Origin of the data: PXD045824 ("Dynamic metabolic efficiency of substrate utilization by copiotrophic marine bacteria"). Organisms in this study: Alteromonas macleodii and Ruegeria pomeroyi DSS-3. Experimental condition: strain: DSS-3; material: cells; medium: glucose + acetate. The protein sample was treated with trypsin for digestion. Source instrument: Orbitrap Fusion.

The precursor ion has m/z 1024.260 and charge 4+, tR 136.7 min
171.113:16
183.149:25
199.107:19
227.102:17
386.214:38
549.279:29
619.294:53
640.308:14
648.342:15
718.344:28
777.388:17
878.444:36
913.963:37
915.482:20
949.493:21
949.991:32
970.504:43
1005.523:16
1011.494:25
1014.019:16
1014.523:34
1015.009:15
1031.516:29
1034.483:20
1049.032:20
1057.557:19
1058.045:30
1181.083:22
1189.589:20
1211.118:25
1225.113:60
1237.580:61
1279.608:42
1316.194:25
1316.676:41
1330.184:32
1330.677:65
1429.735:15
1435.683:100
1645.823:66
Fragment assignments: 386.214 y3 +PNR | 549.279 y4 +Y | 648.342 y5 +V | 777.388 y6 +E | 1011.494 y8 +SF | 1237.580 y10 +PE | 619.294 y10^2 | 1435.683 y12 +PT | 718.344 y12^2 | 1645.823 y14 +PL | 1031.516 b9 | 878.444 b15^2 | 913.963 b16^2 +A | 970.504 b17^2 +I | 1014.019 b18^2 +S | 1189.589 b21^2 +SYT | 1225.113 b22^2 +A | 1330.184 b24^2 +PL | 1049.032 b19-17^2 | 1181.083 b21-17^2 | 171.113 internal-VA | 199.107 internal-PT | 227.102 internal-PE | 1014.523 b18^2 isotope | 1330.677 b24^2 isotope
Putative IDs:
1. SIRDYAPLDVARPWDAISSYTAPLPTPESFEVYPNR 90%
Modified residues: none; Chemical formula: C187H277N47O57; Monoisotopic mass: 4093.0221 Da; Explained intensity: 71%; Species: Ruegeria pomeroyi; Precursor neutral mass: 4093.011 Da; Residues the ladder does not order: S1-D9, V10-D15, S19-T21, P23-L24, P25-T26, P27-E28, S29-F30, P34-R36